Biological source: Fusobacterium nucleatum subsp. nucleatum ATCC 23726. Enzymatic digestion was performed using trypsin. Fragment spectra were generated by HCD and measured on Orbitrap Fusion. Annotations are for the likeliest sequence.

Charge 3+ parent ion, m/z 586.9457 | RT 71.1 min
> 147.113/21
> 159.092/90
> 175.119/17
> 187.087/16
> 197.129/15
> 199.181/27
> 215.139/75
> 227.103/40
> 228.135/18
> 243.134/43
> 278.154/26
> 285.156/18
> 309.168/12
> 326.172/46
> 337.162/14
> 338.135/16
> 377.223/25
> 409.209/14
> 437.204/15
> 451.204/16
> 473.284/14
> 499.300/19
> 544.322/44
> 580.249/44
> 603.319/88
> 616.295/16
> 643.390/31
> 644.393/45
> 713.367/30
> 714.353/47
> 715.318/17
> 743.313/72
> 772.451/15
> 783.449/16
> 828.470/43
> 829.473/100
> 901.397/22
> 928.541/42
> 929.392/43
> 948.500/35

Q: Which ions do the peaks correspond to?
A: 147.113 [y1+]; 159.092 [imm W]; 278.154 [y2+]; 309.168 [a4+]; 326.172 [internal PEV]; 337.162 [b4+]; 377.223 [y3+]; 451.204 [b6+]; 580.249 [b7+]; 603.319 [y5+]; 713.367 [y6-H2O+]; 714.353 [y6-NH3+]; 715.318 [a8+]; 743.313 [b8+]; 901.397 [a9+]; 929.392 [b9+]

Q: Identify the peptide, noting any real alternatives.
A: GAAHGGEYWVQPEVMK 0.99

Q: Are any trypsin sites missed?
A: No.